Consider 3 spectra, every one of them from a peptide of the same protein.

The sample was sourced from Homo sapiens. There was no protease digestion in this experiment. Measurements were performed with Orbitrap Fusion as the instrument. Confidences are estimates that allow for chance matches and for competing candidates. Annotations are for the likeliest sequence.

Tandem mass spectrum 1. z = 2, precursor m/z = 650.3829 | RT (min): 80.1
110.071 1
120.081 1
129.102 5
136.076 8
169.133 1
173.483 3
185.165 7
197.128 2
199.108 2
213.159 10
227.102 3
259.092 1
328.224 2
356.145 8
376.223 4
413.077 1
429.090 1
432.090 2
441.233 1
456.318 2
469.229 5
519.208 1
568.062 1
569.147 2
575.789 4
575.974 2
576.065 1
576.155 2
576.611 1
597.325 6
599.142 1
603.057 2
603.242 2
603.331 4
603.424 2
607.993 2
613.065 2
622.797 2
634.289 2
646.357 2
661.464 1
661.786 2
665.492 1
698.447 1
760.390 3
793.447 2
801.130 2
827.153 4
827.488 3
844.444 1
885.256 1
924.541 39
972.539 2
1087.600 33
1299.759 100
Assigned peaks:
328.224: y3
456.318: y4
698.447: y6
827.488: y7
924.541: y8
1087.600: y9
213.159: b2
376.223: b3
844.444: b7
972.539: b8
185.165: a2
1299.759: prec
356.145: int PEE
469.229: int PEEL
519.208: int YPEE
597.325: int PEELK
136.076: Imm-Y
Shortlist:
1. LVYPEELKPVL (0.99)

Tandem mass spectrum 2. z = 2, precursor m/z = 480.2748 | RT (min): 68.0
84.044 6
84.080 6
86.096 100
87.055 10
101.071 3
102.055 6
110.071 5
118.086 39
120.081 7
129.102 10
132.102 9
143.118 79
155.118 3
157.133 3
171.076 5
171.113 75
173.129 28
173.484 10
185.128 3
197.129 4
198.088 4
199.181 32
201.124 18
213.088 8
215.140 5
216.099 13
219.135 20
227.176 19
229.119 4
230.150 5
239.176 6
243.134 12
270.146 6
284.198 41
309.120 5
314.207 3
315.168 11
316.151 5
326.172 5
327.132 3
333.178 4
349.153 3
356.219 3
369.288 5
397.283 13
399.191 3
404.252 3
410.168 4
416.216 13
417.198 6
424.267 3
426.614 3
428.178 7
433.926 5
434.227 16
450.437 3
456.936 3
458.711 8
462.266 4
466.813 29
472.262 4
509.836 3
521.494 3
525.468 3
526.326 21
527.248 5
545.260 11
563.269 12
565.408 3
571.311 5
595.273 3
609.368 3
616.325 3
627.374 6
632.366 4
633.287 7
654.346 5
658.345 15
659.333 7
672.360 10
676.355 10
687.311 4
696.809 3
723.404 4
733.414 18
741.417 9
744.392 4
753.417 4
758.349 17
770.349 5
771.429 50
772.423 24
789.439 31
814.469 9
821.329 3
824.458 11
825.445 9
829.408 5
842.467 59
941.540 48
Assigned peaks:
118.086: y1
219.135: y2
333.178: y3
434.227: y4
563.269: y5
676.355: y6
789.439: y7
171.113: b2
284.198: b3
397.283: b4
526.326: b5
627.374: b6
741.417: b7
842.467: b8
201.124: y2-H2O
315.168: y3-H2O
316.151: y3-NH3
416.216: y4-H2O
417.198: y4-NH3
545.260: y5-H2O
658.345: y6-H2O
659.333: y6-NH3
771.429: y7-H2O
609.368: b6-H2O
723.404: b7-H2O
824.458: b8-H2O
825.445: b8-NH3
143.118: a2
369.288: a4
814.469: a8
198.088: int TN-H2O
199.181: int LL-CO
215.140: int LE-CO
216.099: int TN
227.176: int LL
243.134: int LE
356.219: int LLE
84.044: Imm-E-H2O
86.096: Imm-L/I
87.055: Imm-N
102.055: Imm-E
Shortlist:
1. AVLLETNTV (0.99)

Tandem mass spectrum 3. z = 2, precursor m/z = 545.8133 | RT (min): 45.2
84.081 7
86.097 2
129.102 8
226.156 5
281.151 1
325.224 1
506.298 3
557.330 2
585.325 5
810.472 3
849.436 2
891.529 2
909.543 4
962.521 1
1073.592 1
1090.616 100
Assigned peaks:
281.151: y2
506.298: y4
849.436: y7
962.521: y8
585.325: b5
810.472: b7
909.543: b8
891.529: b8-H2O
557.330: a5
1090.616: prec
84.081: Imm-K-NH3
86.097: Imm-L/I
Shortlist:
1. KLDEVPKVY (0.99)

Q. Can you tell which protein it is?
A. Telomere-associated protein RIF1 (RIF1, Q5UIP0).